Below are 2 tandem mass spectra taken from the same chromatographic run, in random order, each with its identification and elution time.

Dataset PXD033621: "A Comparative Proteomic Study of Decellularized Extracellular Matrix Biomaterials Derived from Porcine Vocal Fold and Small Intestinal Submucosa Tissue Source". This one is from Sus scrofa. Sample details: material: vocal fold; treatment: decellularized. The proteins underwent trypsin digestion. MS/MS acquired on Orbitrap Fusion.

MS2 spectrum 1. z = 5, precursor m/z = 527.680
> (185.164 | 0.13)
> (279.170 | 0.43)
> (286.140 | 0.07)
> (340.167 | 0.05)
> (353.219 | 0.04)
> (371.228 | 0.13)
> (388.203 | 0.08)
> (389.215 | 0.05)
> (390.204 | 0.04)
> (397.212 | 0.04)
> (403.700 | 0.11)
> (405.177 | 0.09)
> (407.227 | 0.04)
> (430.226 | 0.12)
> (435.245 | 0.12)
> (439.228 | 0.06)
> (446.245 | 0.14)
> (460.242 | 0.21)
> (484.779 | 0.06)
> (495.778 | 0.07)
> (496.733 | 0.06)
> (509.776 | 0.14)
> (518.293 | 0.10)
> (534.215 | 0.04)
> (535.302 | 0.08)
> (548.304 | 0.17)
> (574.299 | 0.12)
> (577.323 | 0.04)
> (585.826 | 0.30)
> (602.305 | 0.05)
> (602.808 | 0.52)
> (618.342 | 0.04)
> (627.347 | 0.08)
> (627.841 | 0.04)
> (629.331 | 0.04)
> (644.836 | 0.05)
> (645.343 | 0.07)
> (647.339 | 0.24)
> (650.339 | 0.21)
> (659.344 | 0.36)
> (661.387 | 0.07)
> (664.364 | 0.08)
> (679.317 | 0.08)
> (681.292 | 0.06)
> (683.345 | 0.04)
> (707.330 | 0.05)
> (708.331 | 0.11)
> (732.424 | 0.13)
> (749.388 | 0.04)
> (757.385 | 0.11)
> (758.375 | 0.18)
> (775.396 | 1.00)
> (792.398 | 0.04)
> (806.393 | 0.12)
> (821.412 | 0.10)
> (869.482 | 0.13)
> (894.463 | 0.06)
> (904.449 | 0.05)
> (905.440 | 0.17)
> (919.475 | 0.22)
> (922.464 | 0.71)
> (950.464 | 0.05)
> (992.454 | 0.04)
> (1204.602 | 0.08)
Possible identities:
#1 VIHDHFGIVEGLM[Oxidation]TTVHAITATQK (secure, 99%)
What each peak is:
b11++: 602.808
b12++: 659.344
y11++: 585.826
b8: 919.475
b8++: 460.242
b12-H2O++: 650.339
y5: 548.304
b9++: 509.776
y7: 732.424
a2: 185.164
y8: 869.482
y4-NH3: 430.226
b10++: 574.299
y8++: 435.245
b7: 806.393
b7++: 403.700
b11: 1204.602
y10++: 535.302
int. VEG: 286.140
y6: 661.387
int. TTVH: 439.228
y9++: 484.779
b5: 602.305
Retention time: 95.1 min

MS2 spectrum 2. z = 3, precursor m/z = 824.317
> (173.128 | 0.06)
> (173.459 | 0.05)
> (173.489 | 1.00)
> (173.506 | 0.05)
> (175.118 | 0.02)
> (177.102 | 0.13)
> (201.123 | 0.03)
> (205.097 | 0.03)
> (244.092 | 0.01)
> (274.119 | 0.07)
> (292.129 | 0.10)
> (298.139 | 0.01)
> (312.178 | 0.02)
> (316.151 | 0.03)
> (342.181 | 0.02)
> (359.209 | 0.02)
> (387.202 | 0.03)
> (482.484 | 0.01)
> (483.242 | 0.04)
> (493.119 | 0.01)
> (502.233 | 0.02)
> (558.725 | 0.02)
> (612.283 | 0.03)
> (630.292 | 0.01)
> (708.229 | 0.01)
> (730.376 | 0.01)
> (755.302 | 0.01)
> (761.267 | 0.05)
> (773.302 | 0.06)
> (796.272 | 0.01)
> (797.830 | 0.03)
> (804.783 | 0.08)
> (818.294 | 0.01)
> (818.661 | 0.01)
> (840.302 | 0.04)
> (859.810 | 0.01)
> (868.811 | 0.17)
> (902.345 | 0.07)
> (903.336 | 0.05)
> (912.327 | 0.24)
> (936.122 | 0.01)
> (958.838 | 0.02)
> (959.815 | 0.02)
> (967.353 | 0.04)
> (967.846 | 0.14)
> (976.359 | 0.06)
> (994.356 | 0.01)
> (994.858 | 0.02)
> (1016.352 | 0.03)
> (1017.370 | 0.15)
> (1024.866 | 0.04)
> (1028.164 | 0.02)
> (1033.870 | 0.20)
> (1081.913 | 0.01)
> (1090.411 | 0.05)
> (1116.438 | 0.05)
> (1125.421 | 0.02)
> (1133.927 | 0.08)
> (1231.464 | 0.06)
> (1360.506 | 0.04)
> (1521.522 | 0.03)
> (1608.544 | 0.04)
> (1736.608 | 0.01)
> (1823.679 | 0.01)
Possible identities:
#1 GFSLDQSGASC[Carboxymethyl]EDVDEC[Carboxymethyl]EGNHR (secure, 99%)
What each peak is:
y16++: 912.327
y18++: 1033.870
y15++: 868.811
y8: 1017.370
y17-NH3++: 967.846
a2: 177.102
b3: 292.129
y20++: 1133.927
y13++: 804.783
b3-H2O: 274.119
y7: 902.345
y17++: 976.359
int. SL-CO: 173.128
y6: 773.302
y10: 1231.464
y9: 1116.438
y19++: 1090.411
y12++: 761.267
y17-H2O++: 967.353
y13: 1608.544
y4: 483.242
y14++: 840.302
y18-H2O++: 1024.866
y11: 1360.506
b2: 205.097
int. SLD: 316.151
b4-H2O: 387.202
y5: 612.283
y12: 1521.522
int. SL: 201.123
y20-NH3++: 1125.421
y2: 312.178
y1: 175.118
y9++: 558.725
b5-H2O: 502.233
y15-H2O++: 859.810
int. DQ: 244.092
y15: 1736.608
b6-H2O: 630.292
y13-NH3++: 796.272
int. SLD-H2O: 298.139
Retention time: 53.2 min